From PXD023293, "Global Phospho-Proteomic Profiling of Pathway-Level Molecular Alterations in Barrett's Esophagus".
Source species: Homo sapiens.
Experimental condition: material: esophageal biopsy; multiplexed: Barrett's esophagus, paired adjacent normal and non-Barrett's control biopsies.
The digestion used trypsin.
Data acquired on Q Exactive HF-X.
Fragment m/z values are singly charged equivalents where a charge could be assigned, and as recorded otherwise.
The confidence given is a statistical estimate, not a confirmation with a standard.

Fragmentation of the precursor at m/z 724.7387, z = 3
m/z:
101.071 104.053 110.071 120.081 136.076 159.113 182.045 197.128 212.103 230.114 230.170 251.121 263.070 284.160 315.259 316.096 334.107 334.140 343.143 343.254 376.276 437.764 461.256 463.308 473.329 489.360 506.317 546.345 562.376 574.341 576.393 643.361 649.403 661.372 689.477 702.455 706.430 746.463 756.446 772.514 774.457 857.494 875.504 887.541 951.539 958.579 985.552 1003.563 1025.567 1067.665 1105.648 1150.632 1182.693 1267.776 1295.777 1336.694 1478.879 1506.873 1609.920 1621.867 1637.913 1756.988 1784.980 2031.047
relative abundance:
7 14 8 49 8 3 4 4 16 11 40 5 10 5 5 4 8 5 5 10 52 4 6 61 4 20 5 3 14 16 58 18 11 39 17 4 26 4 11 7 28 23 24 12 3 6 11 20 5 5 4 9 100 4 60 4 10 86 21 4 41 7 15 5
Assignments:
| m/z | ion |
|---|---|
| 101.071 | immonium Q |
| 104.053 | immonium M |
| 120.081 | immonium F |
| 230.170 | tag ion |
| 334.107 | int ADM(+15.99) |
| 334.140 | int FAD |
| 376.276 | y1 |
| 461.256 | b3 |
| 489.360 | y2 |
| 546.345 | a4 |
| 574.341 | b4 |
| 576.393 | y3 |
| 643.361 | b5-H2O |
| 661.372 | b5 |
| 689.477 | y4 |
| 746.463 | a6 |
| 756.446 | b6-H2O |
| 772.514 | y5-CH4SO |
| 774.457 | b6 |
| 857.494 | b7-H2O |
| 875.504 | b7 |
| 887.541 | y6-CH4SO |
| 951.539 | y6 |
| 958.579 | y7-CH4SO |
| 985.552 | b8-H2O |
| 1003.563 | b8 |
| 1105.648 | y8-CH4SO |
| 1150.632 | b9 |
| 1336.694 | b11 |
What it could be:
1) (+229.16)-SGSLSLTQFADM(+15.99)ISLK(+229.16) 99%
PTMs: a TMT 6/10/11-plex tag on the N-terminus, oxidation on M12 and a TMT 6/10/11-plex tag on K16
Molecular formula: C90[13C]8H164N20[15N]2O30S
Calculated mass: 2171.1914 Da
Explained intensity: 47%
Bonds covered: 13 of 15
Source protein: Desmoplakin (DSP, P15924)
Location: 2549-2564
Species: Homo sapiens
Observed mass: 2171.194 Da
Stretches of unproven order: S1-S3